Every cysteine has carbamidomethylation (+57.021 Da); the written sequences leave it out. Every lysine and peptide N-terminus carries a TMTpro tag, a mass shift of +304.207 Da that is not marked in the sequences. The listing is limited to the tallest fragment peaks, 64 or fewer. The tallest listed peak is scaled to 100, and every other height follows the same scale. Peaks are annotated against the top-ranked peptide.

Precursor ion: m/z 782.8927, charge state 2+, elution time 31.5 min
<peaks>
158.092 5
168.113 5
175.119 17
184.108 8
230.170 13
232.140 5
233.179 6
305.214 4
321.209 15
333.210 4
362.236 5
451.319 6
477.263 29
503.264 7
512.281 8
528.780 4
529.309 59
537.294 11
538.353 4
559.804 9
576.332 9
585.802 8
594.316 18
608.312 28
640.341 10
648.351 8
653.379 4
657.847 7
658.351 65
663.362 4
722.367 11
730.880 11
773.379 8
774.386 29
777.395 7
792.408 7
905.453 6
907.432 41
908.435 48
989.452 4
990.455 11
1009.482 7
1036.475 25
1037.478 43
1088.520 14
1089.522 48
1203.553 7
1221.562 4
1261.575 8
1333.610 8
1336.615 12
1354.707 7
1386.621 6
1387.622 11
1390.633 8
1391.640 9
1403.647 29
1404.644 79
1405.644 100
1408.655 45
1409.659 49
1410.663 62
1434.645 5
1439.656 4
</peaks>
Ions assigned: y1 +R = 175.119; y2 +G = 232.140; y5 +PSL = 529.309; y6 +E = 658.351; y7 +D = 773.379; y9 +SE = 989.452; y10 +V = 1088.520; y11 +D = 1203.553; b1 +G = 362.236; b2 +D = 477.263; b3 +V = 576.332; b4 +S = 663.362; b5 +E = 792.408; b6 +D = 907.432; b7 +E = 1036.475; y1-17 = 158.092; y5-17 = 512.281; y6-18 = 640.341; precursor-17^2+ = 774.386; intact tag = 305.214
Top candidate: GDVSEDEPSLGR
Assignment confidence: confident, 99%
Formula: C58[13C]7H106N16[15N]2O26
Calculated monoisotopic mass: 1563.7701 Da
Explained intensity: 31%
Cleavages seen: 9 of 11
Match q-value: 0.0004
Protein: mRNA cap guanine-N(7) methyltransferase (Rnmt, Q9D0L8)
Protein positions: 97-108
Organism: Mus musculus
Neutral mass: 1563.771 Da
Residues whose order the peaks leave open: P8-L10

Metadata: Organism of origin: Mus musculus. Recorded for this sample: extract: streptavidin-enriched biotinylated proteins; fraction: fraction 1. Proteins were digested with trypsin. Fragmentation technique: HCD.